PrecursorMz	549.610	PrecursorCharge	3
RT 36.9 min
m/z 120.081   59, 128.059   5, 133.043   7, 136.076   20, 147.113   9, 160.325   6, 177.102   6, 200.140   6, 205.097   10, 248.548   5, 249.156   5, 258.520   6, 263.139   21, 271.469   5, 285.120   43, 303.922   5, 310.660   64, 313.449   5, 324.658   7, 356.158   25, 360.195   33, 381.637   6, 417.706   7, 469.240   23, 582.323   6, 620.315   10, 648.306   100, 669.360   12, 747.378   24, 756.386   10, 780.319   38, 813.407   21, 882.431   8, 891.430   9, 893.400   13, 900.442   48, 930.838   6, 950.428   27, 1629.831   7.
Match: DYRNVVSGSSLLAHE
Confidence: 0.99
Mods: none
Intensity explained: 51%
Bonds covered: 9 of 14
Order not fixed by the main ion series: D1-V5, H14-E15
Interpreted peaks:
m/z 120.081   59 = unknown, 128.059   5 = unknown, 133.043   7 = unknown, 136.076   20 = immonium Y, 147.113   9 = unknown, 160.325   6 = unknown, 177.102   6 = unknown, 200.140   6 = unknown, 205.097   10 = unknown, 248.548   5 = unknown, 249.156   5 = unknown, 258.520   6 = unknown, 263.139   21 = unknown, 271.469   5 = unknown, 285.120   43 = y2, 303.922   5 = unknown, 310.660   64 = unknown, 313.449   5 = unknown, 324.658   7 = b5²⁺, 356.158   25 = y3, 360.195   33 = unknown, 381.637   6 = unknown, 417.706   7 = b7²⁺, 469.240   23 = y4, 582.323   6 = y5, 620.315   10 = a5, 648.306   100 = b5, 669.360   12 = y6, 747.378   24 = b6, 756.386   10 = y7, 780.319   38 = unknown, 813.407   21 = y8, 882.431   8 = y9-H2O, 891.430   9 = b8, 893.400   13 = unknown, 900.442   48 = y9, 930.838   6 = unknown, 950.428   27 = unknown, 1629.831   7 = unknown.

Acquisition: Experimental condition: organism: Tityus metuendus; material: crude soluble venom; extract: multi-enzymatic limited digestion (trypsin, Glu-C, chymotrypsin); method: nanoLC-MS/MS, Q Exactive Plus, positive mode, DDA Top12. The fragments were produced by HCD.